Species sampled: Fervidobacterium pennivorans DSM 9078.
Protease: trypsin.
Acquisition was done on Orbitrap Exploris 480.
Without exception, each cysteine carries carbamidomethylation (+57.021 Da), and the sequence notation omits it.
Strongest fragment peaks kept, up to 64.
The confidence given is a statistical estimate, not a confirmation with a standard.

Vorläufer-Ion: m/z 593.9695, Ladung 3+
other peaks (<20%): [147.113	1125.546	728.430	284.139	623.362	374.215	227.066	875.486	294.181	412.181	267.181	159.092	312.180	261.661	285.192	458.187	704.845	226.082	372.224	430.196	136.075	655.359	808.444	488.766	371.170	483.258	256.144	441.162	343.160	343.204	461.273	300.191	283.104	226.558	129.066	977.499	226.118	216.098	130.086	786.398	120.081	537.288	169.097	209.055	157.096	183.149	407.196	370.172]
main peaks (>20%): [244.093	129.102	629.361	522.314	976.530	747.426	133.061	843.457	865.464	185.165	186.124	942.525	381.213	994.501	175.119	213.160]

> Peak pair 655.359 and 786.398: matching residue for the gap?
The spacing comes out at 131.039. That corresponds to methionine (M), residue mass 131.040.

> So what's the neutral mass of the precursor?
(m/z − 1.00728) × 3 = 1778.887 Da.

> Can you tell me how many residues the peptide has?
Length: 16 residues.

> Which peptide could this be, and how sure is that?
GKVSPWMEGGQTPLHR
ID confidence: near certain

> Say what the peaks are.
522.314 is y4 | 865.464 is y8 | 186.124 is b2 | 994.501 is y9 | 175.119 is y1 | 1125.546 is y10 | 623.362 is y5 | 267.181 is b3-H2O | 159.092 is imm(W) | 312.180 is y2 | 261.661 is y4²⁺ | 285.192 is b3 | 704.845 is y12²⁺ | 372.224 is b4 | 655.359 is b6 | 808.444 is y7 | 371.170 is int. SPW | 786.398 is b7 | 169.097 is b2-NH3
Looks chimeric with: DQVDVPASNLK [z=2] - 147.113 is y1 | 244.093 is b2 | 343.160 is b3 | 458.187 is b4 | 461.273 is y4 | 629.361 is y6 | 728.430 is y7 | 843.457 is y8 | 942.525 is y9